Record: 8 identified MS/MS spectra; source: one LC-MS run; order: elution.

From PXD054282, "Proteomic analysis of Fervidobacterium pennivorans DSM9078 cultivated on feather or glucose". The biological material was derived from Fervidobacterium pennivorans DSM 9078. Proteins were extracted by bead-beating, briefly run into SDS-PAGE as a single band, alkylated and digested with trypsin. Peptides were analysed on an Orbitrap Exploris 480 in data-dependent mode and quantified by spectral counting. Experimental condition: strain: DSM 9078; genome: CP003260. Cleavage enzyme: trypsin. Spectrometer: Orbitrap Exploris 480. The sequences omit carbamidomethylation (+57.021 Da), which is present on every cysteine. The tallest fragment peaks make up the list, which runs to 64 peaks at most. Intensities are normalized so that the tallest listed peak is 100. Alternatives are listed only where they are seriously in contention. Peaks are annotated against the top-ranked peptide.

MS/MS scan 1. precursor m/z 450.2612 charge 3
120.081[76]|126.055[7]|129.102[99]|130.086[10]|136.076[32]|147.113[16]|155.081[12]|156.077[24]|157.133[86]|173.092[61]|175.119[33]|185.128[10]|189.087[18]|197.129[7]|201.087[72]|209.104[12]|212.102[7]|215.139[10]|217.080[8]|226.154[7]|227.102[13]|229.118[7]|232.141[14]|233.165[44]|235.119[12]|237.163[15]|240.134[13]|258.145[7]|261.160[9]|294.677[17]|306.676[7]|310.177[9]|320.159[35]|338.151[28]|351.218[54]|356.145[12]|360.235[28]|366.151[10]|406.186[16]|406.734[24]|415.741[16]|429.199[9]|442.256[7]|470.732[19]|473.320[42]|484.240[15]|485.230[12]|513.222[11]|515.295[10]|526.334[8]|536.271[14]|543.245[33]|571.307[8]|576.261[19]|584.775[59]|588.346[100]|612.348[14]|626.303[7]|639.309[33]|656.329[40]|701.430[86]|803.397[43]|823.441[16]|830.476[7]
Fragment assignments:
* 175.119 = y(1)
* 515.295 = y(4)
* 612.348 = y(5)
* 306.676 = y(5)(2+)
* 823.441 = y(7)
* 526.334 = b(5)
Candidate sequences:
1. KLGNIPNPPKDR (confidence 0.90)

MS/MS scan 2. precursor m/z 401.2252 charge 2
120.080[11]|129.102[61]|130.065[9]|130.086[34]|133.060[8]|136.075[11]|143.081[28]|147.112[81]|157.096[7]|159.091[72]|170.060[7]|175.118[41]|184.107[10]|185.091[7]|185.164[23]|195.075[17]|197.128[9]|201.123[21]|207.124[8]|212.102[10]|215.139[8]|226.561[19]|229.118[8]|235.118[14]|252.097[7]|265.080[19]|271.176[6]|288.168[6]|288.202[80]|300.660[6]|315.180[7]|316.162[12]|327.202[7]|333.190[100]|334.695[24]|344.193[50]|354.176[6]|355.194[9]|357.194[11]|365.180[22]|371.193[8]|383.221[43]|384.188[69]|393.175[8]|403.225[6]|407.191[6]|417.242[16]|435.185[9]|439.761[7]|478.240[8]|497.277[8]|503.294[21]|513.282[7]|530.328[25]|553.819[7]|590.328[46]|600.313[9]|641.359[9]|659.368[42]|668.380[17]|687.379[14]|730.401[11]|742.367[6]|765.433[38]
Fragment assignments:
* 175.118 = y(1)
* 288.202 = y(2)
* 417.242 = y(3)
* 530.328 = y(4)
* 659.368 = y(5)
* 730.401 = y(6)
* 143.081 = b(2)
* 271.176 = y(2)-17
* 641.359 = y(5)-18
* 357.194 = y(6)-17(2+)
Candidate sequences:
1. AAELEIR (confidence 0.99)

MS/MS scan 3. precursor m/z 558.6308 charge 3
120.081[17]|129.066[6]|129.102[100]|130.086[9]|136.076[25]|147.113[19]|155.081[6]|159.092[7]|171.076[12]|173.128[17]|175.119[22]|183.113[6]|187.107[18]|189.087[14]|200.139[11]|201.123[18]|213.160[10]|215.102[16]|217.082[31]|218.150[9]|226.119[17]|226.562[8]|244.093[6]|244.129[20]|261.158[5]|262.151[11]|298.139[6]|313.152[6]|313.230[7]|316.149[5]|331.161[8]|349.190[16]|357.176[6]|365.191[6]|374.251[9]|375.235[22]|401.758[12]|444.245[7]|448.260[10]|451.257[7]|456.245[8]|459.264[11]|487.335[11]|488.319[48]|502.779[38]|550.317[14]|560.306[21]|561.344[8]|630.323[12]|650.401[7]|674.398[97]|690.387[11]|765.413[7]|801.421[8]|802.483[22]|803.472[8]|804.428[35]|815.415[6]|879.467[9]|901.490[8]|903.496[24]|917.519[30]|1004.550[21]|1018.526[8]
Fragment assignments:
* 175.119 = y(1)
* 374.251 = y(3)
* 487.335 = y(4)
* 650.401 = y(5)
* 879.467 = y(7)
* 365.191 = b(3)
* 200.139 = a(2)
* 136.076 = imm(Y)
Candidate sequences:
1. NIHMVTVNDYLAKR (confidence 0.90)

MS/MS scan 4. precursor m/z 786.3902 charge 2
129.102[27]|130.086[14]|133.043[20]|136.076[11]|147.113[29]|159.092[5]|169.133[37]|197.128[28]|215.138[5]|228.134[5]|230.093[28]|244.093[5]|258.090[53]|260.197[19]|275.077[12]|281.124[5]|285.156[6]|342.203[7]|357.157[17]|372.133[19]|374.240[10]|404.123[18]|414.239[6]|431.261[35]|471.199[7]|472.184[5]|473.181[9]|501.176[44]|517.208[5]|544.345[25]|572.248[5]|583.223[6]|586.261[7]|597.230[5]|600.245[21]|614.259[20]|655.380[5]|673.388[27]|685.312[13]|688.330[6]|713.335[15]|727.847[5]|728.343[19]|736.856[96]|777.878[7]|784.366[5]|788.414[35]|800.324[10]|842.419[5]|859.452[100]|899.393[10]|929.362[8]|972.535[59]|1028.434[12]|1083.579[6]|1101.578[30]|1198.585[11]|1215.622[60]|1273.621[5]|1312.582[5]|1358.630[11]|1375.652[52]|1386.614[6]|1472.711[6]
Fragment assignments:
* 147.113 = y(1)
* 260.197 = y(2)
* 374.240 = y(3)
* 431.261 = y(4)
* 544.345 = y(5)
* 673.388 = y(6)
* 788.414 = y(7)
* 859.452 = y(8)
* 972.535 = y(9)
* 1101.578 = y(10)
* 1215.622 = y(11)
* 1375.652 = y(12)
* 688.330 = y(12)(2+)
* 1472.711 = y(13)
* 736.856 = y(13)(2+)
* 197.128 = b(2)
* 357.157 = b(3)
* 471.199 = b(4)
* 600.245 = b(5)
* 713.335 = b(6)
* 784.366 = b(7)
* 899.393 = b(8)
* 1028.434 = b(9)
* 1312.582 = b(12)
* 129.102 = y(1)-18
* 130.086 = y(1)-17
* 414.239 = y(4)-17
* 655.380 = y(6)-18
* 842.419 = y(8)-17
* 1198.585 = y(11)-17
* 1358.630 = y(12)-17
* 727.847 = y(13)-18(2+)
* 728.343 = y(13)-17(2+)
* 583.223 = b(5)-17
* 169.133 = a(2)
* 572.248 = a(5)
* 777.878 = parent-17(2+)
* 228.134 = int NL
* 230.093 = int PC-28
* 244.093 = int NE
* 258.090 = int PC
* 285.156 = int LGN
* 372.133 = int PCN
* 404.123 = int CNE
* 501.176 = int PCNE
* 517.208 = int CNEI
* 614.259 = int PCNEI
* 133.043 = imm(C(cam))
Candidate sequences:
1. VPCNEIADELGNLK (confidence 0.99)

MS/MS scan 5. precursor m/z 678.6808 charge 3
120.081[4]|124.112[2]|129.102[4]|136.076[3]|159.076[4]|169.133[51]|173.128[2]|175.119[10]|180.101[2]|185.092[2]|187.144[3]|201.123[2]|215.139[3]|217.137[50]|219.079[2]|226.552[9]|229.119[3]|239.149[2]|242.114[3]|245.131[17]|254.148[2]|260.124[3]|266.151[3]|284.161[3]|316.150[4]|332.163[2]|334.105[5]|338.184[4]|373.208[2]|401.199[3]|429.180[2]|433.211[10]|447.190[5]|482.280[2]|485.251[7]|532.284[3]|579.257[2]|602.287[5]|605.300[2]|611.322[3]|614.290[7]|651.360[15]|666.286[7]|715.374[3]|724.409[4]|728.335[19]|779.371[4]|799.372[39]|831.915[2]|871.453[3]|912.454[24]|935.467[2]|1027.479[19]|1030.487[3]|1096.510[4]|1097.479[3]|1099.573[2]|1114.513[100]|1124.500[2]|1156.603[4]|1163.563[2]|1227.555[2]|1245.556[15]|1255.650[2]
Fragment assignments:
* 175.119 = y(1)
* 579.257 = y(5)
* 666.286 = y(6)
* 779.371 = y(7)
* 935.467 = y(9)
* 1163.563 = y(11)
* 159.076 = b(2)
* 260.124 = b(3)
* 373.208 = b(4)
* 871.453 = b(8)
* 1099.573 = b(10)
* 1156.603 = b(11)
* 1255.650 = b(12)
* 602.287 = y(6)-64
* 715.374 = y(7)-64
* 242.114 = b(3)-18
* 120.081 = imm(F)
Candidate sequences:
1. TGTIFITHDLGVISAM(ox)ADR (confidence 0.90)

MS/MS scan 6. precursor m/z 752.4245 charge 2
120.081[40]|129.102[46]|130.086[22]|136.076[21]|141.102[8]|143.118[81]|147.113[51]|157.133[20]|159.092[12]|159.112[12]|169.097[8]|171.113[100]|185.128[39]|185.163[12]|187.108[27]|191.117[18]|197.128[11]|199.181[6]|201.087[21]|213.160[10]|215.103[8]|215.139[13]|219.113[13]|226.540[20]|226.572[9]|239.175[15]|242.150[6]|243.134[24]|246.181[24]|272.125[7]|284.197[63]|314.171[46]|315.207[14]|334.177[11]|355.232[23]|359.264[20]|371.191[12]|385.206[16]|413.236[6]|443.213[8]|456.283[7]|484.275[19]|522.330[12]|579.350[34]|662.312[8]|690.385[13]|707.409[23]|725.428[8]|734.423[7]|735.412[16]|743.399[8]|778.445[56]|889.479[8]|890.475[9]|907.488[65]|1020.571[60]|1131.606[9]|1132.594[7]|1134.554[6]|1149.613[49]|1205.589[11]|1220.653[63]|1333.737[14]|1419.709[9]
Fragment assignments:
* 147.113 = y(1)
* 246.181 = y(2)
* 359.264 = y(3)
* 522.330 = y(4)
* 579.350 = y(5)
* 707.409 = y(6)
* 778.445 = y(7)
* 907.488 = y(8)
* 1020.571 = y(9)
* 1149.613 = y(10)
* 1220.653 = y(11)
* 1333.737 = y(12)
* 171.113 = b(2)
* 284.197 = b(3)
* 355.232 = b(4)
* 484.275 = b(5)
* 129.102 = y(1)-18
* 130.086 = y(1)-17
* 690.385 = y(6)-17
* 889.479 = y(8)-18
* 1131.606 = y(10)-18
* 1132.594 = y(10)-17
* 143.118 = a(2)
* 456.283 = a(5)
* 157.133 = int IA-28
* 185.128 = int IA
* 185.163 = int VI-28
* 201.087 = int AE
* 213.160 = int VI
* 215.139 = int EL-28
* 243.134 = int EL
* 314.171 = int IAE
* 334.177 = int GYL
* 443.213 = int AELE
* 136.076 = imm(Y)
* 890.475 = y(8)-18 13C
Candidate sequences:
1. AVIAELEAQGYLVK (confidence 0.99)

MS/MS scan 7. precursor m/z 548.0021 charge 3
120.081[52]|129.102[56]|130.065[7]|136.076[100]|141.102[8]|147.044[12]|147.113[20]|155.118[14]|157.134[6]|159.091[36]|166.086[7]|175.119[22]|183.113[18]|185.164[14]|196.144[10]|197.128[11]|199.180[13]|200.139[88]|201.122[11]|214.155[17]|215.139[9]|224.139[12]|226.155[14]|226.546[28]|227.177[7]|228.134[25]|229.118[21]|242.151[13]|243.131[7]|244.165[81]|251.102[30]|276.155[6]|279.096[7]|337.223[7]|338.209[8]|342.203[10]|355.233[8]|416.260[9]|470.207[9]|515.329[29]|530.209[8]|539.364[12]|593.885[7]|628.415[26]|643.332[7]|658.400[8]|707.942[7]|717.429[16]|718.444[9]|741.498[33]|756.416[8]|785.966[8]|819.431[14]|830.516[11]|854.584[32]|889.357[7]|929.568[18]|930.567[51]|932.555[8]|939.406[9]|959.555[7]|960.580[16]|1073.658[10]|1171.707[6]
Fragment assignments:
* 147.113 = y(1)
* 244.165 = y(2)
* 718.444 = y(6)
* 960.580 = y(9)
* 1073.658 = y(10)
* 593.885 = y(11)(2+)
* 658.400 = y(12)(2+)
* 707.942 = y(13)(2+)
* 228.134 = b(2)
* 129.102 = y(1)-18
* 226.155 = y(2)-18
* 200.139 = a(2)
* 342.203 = int LVE
* 136.076 = imm(Y)
Candidate sequences:
1. NLVELLGGKYVVIPK (confidence 0.99)

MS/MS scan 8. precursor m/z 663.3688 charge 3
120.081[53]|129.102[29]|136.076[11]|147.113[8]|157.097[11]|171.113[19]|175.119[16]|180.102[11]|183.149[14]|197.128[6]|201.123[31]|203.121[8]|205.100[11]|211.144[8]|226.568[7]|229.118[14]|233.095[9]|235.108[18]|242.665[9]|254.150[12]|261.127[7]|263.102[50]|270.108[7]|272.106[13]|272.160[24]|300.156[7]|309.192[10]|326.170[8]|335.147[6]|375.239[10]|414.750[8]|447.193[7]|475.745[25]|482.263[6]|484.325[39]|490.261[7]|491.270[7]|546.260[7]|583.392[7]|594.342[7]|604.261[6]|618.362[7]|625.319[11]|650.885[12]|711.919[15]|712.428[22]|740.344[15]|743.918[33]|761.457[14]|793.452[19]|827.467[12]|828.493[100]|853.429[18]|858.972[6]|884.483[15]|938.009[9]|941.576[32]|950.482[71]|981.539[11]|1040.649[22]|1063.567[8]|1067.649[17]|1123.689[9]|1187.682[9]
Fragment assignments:
* 175.119 = y(1)
* 375.239 = y(3)
* 490.261 = y(4)
* 618.362 = y(5)
* 828.493 = y(7)
* 414.750 = y(7)(2+)
* 941.576 = y(8)
* 1040.649 = y(9)
* 1187.682 = y(10)
* 594.342 = y(10)(2+)
* 650.885 = y(11)(2+)
* 743.918 = y(13)(2+)
* 793.452 = y(14)(2+)
* 858.972 = y(15)(2+)
* 938.009 = y(17)(2+)
* 171.113 = b(2)
* 272.160 = b(3)
* 1123.689 = y(10)-64
* 711.919 = y(13)-64(2+)
* 761.457 = y(14)-64(2+)
* 254.150 = b(3)-18
* 300.156 = int GEL
* 447.193 = int GELM(ox)
Candidate sequences:
1. IGTMVGELM(ox)VLPLKDLSR (confidence 0.99)